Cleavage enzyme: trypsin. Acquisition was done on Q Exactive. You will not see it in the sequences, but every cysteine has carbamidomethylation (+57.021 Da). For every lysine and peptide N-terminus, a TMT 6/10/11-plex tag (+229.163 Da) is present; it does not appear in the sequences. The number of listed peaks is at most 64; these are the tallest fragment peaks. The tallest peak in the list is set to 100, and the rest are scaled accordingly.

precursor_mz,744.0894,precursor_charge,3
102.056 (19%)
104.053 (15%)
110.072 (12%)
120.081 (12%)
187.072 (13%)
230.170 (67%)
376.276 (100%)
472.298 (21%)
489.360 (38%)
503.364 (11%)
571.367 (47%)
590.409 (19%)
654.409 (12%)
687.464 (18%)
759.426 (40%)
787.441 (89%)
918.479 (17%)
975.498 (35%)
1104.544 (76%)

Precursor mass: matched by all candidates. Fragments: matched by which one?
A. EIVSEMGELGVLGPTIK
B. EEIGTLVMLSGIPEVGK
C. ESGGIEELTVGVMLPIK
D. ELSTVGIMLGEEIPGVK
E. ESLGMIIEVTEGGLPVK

Choice A, EIVSEMGELGVLGPTIK. b and y ions matched: 10 for A, 1 for B, 2 for C, 2 for D and 1 for E.

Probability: 90%
Interpreted peaks: 102.06 (E immonium), 104.05 (M immonium), 187.07 (int(GE)), 230.17 (intact tag), 376.28 (y1), 472.30 (b2), 489.36 (y2), 571.37 (b3), 590.41 (y3), 687.46 (y4), 787.44 (b5), 918.48 (b6), 975.50 (b7), 1104.54 (b8)